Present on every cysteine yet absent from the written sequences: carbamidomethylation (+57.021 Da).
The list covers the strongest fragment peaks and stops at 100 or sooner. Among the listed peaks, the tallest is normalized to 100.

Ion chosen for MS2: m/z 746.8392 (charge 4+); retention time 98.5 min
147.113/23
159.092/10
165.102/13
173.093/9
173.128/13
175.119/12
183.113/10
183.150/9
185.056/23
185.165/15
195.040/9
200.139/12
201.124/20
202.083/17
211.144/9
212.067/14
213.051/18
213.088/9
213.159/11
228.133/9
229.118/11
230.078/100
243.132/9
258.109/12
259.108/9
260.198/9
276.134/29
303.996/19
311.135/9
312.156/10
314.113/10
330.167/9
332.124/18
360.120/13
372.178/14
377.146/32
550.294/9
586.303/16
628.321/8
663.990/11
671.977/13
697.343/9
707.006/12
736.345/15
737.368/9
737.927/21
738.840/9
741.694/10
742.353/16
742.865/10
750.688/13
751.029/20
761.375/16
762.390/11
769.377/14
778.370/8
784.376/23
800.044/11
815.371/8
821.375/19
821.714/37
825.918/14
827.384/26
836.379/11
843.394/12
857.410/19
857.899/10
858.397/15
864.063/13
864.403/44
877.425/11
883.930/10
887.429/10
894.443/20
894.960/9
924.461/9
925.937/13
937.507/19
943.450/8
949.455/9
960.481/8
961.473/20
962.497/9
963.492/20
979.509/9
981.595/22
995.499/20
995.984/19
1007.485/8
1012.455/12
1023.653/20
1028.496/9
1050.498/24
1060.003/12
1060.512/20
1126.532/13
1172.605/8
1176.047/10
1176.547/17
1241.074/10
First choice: DNFQETMEAMHIM[Oxidation]GFSHEEILSMLK
Assignment confidence: 0.85
Close rivals: DNFQETMEAMHIMGFSHEEILSM[Oxidation]LK, probability 0.10
Positional isomers that this scan does not fully resolve.
Modifications: oxidation on M13 | Elemental formula: C128H198N32O42S4 | Error: +1.8 ppm | Matched intensity: 33% | Backbone bonds with an ion: 13 of 24 | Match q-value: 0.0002 | From protein: Myosin-10 (MYH10, Q27991) | Position in protein: 324-348 | Species: Bos taurus
Peaks accounted for, assuming the first: y1 at 147.113, y2 at 260.198, y9^2 at 550.294, y13^2 at 769.377, y14^2 at 825.918, y15^2 at 894.443, y17^2 at 995.499, y17^3 at 663.990, y18^2 at 1060.003, y18^3 at 707.006, y19^3 at 750.688, y20^2 at 1176.047, y20^3 at 784.376, y21^3 at 827.384, b2 at 230.078, b3 at 377.146, y17-64^2 at 963.492, b2-18 at 212.067, b2-17 at 213.051, b3-17 at 360.120, a2 at 202.083, int. EEI at 372.178, y19^3 13C at 751.029, y18^2 13C at 1060.512, y20^2 13C at 1176.547

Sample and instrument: Sample species: Bos taurus. The digest was prepared with trypsin. The measurements used Q Exactive as the mass spectrometer and HCD for fragmentation.